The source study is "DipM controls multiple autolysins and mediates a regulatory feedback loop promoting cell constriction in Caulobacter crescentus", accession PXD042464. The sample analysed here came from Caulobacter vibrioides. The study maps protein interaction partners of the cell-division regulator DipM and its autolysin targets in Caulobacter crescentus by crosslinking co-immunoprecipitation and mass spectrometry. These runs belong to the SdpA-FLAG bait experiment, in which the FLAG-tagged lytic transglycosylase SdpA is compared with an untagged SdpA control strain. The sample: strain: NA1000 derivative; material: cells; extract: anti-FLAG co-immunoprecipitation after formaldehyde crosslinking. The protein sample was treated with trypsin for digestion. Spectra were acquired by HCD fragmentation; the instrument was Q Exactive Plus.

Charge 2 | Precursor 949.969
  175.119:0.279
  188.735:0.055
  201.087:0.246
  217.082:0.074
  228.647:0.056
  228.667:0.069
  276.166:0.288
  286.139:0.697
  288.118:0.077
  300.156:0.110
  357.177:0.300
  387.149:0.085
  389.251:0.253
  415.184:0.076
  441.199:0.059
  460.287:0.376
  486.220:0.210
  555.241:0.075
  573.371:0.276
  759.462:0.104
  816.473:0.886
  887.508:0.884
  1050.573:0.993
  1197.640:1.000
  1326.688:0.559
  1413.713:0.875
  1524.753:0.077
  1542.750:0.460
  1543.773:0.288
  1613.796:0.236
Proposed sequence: ADVAESEFYAGWIALTR
Estimated confidence: very strong
Mods: none | Share of listed intensity explained: 93% | Bond coverage: 13 of 16 | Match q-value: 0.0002 | Organism: Caulobacter vibrioides
Peak assignments: 175.119 (y1), 201.087 (int(AE)), 217.082 (int(ES)), 276.166 (y2), 286.139 (b3), 288.118 (int(AES)), 300.156 (int(VAE)), 357.177 (b4), 389.251 (y3), 415.184 (int(DVAE)), 460.287 (y4), 486.220 (b5), 555.241 (b6-18), 573.371 (y5), 816.473 (y7), 887.508 (y8), 1050.573 (y9), 1197.640 (y10), 1326.688 (y11), 1413.713 (y12), 1524.753 (y13-18), 1542.750 (y13), 1613.796 (y14)